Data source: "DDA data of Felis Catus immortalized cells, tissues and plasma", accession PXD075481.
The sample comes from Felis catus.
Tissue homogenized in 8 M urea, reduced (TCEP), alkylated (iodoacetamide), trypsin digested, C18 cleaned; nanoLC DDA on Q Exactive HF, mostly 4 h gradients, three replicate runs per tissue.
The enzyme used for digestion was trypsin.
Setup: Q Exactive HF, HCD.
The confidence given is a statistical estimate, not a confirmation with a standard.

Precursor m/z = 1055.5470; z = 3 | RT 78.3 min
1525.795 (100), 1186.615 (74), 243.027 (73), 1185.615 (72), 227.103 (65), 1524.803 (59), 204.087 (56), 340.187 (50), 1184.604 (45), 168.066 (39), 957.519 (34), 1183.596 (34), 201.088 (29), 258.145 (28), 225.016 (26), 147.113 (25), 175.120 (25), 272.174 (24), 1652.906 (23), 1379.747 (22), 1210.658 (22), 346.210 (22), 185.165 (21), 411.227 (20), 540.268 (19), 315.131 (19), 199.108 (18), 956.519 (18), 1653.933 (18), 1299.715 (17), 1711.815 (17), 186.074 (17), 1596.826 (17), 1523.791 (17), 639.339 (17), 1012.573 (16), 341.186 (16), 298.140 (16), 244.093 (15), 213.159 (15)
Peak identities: 147.113 = y1 +K; 346.210 = y3 +AQ; 1012.573 = y9; 1210.658 = y22++; 201.088 = b2 +AE; 258.145 = y2-NH3
Top hit: AETGLSSVPEIAEVEPSKKAEPELDVIAQK
Conf.: 0.60
Measured neutral mass: 3163.619 Da